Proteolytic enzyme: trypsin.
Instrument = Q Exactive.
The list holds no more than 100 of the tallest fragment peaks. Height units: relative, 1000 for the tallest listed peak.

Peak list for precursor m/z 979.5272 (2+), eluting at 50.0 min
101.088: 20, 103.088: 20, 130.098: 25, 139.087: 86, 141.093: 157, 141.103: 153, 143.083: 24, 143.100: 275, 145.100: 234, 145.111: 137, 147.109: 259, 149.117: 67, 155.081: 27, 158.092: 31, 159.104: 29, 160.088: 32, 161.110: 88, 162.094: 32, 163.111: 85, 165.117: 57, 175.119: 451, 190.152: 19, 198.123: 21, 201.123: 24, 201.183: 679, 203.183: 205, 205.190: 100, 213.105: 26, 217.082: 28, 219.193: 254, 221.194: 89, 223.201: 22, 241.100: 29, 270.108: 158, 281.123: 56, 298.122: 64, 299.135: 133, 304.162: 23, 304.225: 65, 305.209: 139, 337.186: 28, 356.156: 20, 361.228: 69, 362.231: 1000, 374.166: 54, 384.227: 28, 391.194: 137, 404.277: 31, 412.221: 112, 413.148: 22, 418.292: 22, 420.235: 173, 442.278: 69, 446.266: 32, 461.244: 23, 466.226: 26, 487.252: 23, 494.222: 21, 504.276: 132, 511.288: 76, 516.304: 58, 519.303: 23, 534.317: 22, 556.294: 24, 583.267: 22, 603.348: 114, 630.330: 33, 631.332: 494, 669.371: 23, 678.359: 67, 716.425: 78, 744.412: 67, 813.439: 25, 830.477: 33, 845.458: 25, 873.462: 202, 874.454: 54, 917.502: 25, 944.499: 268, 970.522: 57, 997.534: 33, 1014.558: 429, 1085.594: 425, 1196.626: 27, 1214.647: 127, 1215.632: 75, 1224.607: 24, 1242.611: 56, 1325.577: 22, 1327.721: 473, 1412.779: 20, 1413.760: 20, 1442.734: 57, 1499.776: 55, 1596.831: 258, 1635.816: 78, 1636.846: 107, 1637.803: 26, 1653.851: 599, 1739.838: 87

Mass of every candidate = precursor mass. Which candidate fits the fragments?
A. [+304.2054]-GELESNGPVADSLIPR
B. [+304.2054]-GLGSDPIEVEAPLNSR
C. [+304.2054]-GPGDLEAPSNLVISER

Answer: C ([+304.2054]-GPGDLEAPSNLVISER). A count of matched b and y ions gives 3 for A, 3 for B and 22 for C.

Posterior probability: 0.99
Marked peaks:
362.231 b1
631.332 b4
1327.721 y12
175.119 y1
1014.558 y9
1085.594 y10
944.499 b7
1596.831 y15
873.462 b6
270.108 internal PGD
391.194 y3
299.135 internal PSN
504.276 y4
1214.647 y11
603.348 y5
412.221 internal PSNL
716.425 y6
511.288 internal PSNLV
744.412 b5
516.304 b3
970.522 precursor-H2O(2+)
1442.734 y13
1242.611 b10
281.123 internal PSN-H2O
1499.776 y14
374.166 y3-NH3
997.534 y9-NH3
830.477 y7
158.092 y1-NH3
217.082 internal SE
1196.626 y11-H2O
155.081 internal PG
917.502 y8
813.439 y7-NH3
201.123 internal IS
1224.607 b10-H2O
304.162 y2
487.252 y4-NH3